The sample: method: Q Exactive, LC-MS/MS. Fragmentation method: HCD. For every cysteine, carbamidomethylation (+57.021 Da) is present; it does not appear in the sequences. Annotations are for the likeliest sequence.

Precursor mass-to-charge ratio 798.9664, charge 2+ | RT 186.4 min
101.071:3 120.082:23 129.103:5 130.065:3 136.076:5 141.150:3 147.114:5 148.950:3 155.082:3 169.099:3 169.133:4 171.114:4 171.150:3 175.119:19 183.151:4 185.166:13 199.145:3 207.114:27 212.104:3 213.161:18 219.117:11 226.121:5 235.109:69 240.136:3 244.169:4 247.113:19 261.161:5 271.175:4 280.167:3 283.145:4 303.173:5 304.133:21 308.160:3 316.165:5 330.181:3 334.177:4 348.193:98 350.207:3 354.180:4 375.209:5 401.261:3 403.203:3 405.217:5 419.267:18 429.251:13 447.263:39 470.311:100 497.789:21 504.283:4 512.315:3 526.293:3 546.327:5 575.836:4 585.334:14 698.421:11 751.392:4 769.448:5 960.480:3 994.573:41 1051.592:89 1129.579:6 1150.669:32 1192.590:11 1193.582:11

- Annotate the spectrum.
  m/z 101.071: immonium Q
m/z 120.082: immonium F
m/z 155.082: internal-GP
m/z 171.150: internal-VV-CO
m/z 175.119: y1
m/z 185.166: internal-LV-CO
m/z 199.145: internal-VV
m/z 207.114: a2
m/z 213.161: internal-LV
m/z 226.121: internal-PQ
m/z 235.109: b2
m/z 261.161: internal-FL
m/z 330.181: b3-H2O
m/z 348.193: b3
m/z 354.180: internal-GPQA
m/z 419.267: a4
m/z 429.251: b4-H2O
m/z 447.263: b4
m/z 470.311: y4
m/z 497.789: y9 2+
m/z 526.293: y10 2+
m/z 546.327: b5
m/z 575.836: y11 2+
m/z 585.334: y5
m/z 698.421: y6
m/z 769.448: y7
m/z 994.573: y9
m/z 1051.592: y10
m/z 1150.669: y11

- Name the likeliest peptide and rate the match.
  SFLVVGPQALDPVVR, very strong, 99%

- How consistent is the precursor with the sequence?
  The computed m/z is 798.9590; the error is therefore +9.2 ppm.